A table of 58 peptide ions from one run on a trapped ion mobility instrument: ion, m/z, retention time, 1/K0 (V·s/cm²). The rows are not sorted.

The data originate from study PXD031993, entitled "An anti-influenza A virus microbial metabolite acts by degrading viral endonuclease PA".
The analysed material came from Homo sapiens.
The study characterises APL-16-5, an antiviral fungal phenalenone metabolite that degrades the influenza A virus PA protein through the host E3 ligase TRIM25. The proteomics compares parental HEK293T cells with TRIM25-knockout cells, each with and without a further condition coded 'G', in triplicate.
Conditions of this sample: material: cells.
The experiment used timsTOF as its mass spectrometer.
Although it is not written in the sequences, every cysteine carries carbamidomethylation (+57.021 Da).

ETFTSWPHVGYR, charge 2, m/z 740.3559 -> 1/K0 1.014, RT 43.2 min
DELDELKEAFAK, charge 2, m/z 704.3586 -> 1/K0 1.022, RT 60.1 min
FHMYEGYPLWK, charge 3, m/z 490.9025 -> 1/K0 0.795, RT 54.8 min
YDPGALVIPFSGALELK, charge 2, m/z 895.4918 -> 1/K0 1.140, RT 84.9 min
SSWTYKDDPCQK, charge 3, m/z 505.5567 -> 1/K0 0.765, RT 14.7 min
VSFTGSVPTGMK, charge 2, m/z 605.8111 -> 1/K0 0.905, RT 37.6 min
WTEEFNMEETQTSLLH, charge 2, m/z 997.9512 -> 1/K0 1.175, RT 63.2 min
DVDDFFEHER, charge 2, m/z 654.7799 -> 1/K0 0.958, RT 40.9 min
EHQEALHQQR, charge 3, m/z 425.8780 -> 1/K0 0.763, RT 5.2 min
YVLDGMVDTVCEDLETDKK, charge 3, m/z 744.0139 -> 1/K0 0.950, RT 67.0 min
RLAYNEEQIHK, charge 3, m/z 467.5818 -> 1/K0 0.763, RT 9.8 min
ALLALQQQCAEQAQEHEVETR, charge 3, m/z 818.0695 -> 1/K0 1.051, RT 36.2 min
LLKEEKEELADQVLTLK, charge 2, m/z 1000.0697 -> 1/K0 1.219, RT 46.0 min
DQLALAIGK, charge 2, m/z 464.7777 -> 1/K0 0.842, RT 40.4 min
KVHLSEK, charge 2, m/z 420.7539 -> 1/K0 0.793, RT 2.4 min
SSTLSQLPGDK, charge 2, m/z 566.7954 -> 1/K0 0.881, RT 21.6 min
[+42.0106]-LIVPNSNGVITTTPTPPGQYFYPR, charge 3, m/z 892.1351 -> 1/K0 1.147, RT 77.7 min
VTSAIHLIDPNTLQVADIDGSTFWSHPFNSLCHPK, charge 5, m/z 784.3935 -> 1/K0 1.035, RT 79.2 min
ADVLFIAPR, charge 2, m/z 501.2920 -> 1/K0 0.854, RT 52.1 min
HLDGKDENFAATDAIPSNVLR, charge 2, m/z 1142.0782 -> 1/K0 1.279, RT 46.1 min
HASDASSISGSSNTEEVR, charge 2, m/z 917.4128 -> 1/K0 1.106, RT 9.2 min
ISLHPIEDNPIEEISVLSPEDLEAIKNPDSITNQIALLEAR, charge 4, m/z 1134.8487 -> 1/K0 1.037, RT 87.2 min
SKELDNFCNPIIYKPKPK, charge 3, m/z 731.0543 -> 1/K0 0.980, RT 32.1 min
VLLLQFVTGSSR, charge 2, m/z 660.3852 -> 1/K0 0.954, RT 74.8 min
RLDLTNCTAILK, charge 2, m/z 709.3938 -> 1/K0 1.001, RT 41.8 min
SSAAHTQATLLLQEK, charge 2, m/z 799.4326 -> 1/K0 1.089, RT 27.6 min
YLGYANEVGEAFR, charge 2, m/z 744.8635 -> 1/K0 1.032, RT 51.6 min
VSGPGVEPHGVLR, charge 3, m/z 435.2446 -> 1/K0 0.800, RT 21.3 min
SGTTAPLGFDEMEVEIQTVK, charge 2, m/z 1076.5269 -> 1/K0 1.230, RT 72.0 min
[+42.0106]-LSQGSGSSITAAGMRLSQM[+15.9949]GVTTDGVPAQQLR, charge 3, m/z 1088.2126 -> 1/K0 1.278, RT 68.4 min
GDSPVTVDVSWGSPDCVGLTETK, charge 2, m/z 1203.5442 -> 1/K0 1.297, RT 62.8 min
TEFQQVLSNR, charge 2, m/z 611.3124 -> 1/K0 0.935, RT 33.9 min
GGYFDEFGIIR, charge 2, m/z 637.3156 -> 1/K0 0.956, RT 67.7 min
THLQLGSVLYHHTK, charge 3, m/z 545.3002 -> 1/K0 0.870, RT 24.8 min
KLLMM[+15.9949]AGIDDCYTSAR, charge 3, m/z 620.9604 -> 1/K0 0.913, RT 37.6 min
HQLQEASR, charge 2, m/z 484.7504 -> 1/K0 0.842, RT 6.6 min
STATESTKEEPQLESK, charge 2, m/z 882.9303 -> 1/K0 1.117, RT 9.6 min
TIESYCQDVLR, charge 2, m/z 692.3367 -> 1/K0 0.998, RT 36.8 min
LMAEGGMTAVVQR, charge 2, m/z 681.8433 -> 1/K0 0.987, RT 36.5 min
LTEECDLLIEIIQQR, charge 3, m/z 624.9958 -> 1/K0 0.883, RT 82.6 min
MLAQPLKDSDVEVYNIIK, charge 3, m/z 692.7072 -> 1/K0 0.977, RT 61.2 min
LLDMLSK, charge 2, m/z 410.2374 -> 1/K0 0.784, RT 41.4 min
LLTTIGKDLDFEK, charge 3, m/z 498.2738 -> 1/K0 0.802, RT 50.3 min
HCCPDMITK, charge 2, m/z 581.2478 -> 1/K0 0.905, RT 9.9 min
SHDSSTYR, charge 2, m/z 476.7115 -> 1/K0 0.806, RT 0.8 min
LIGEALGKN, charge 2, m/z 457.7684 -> 1/K0 0.837, RT 30.2 min
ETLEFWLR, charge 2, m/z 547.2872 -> 1/K0 0.877, RT 67.3 min
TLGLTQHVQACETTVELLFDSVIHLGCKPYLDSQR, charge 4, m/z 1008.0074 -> 1/K0 1.149, RT 86.5 min
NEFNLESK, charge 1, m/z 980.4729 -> 1/K0 1.164, RT 22.4 min
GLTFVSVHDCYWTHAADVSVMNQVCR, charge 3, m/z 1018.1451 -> 1/K0 1.132, RT 63.7 min
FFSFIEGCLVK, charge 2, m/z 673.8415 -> 1/K0 0.970, RT 74.6 min
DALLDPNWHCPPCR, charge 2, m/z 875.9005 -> 1/K0 1.108, RT 43.1 min
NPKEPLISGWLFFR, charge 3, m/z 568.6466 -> 1/K0 0.830, RT 79.2 min
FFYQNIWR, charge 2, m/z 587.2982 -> 1/K0 0.927, RT 61.3 min
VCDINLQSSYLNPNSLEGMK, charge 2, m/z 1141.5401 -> 1/K0 1.269, RT 70.3 min
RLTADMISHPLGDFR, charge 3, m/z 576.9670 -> 1/K0 0.913, RT 46.1 min
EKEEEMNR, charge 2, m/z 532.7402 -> 1/K0 0.836, RT 5.5 min
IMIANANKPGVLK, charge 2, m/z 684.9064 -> 1/K0 1.039, RT 27.9 min